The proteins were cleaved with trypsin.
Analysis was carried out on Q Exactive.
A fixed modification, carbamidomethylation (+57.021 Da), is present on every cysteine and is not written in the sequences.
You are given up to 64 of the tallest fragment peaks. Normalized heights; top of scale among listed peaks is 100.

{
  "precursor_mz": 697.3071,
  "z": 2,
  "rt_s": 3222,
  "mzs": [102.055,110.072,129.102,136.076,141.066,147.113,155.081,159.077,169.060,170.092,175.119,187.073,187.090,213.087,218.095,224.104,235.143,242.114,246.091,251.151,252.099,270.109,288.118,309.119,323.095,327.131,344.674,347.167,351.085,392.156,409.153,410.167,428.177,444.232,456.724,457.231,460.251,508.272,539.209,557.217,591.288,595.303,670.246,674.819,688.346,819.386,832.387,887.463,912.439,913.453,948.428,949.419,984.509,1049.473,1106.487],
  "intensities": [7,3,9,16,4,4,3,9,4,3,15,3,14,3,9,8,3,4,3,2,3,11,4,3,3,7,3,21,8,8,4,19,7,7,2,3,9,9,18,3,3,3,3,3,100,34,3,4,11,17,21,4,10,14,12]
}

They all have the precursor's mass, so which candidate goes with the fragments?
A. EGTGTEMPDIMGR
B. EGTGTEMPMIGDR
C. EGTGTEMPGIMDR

Candidate B, EGTGTEMPMIGDR. Matched b and y fragment ions: 10 for A, 12 for B and 10 for C.

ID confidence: confident
Peak assignments:
175.12 → y1
347.17 → y3
460.25 → y4
591.29 → y5
688.35 → y6
344.67 → y6 2+
819.39 → y7
948.43 → y8
1049.47 → y9
1106.49 → y10
187.07 → b2
288.12 → b3
169.06 → b2-H2O
270.11 → b3-H2O
327.13 → b4-H2O
428.18 → b5-H2O
557.22 → b6-H2O
102.06 → a1
159.08 → a2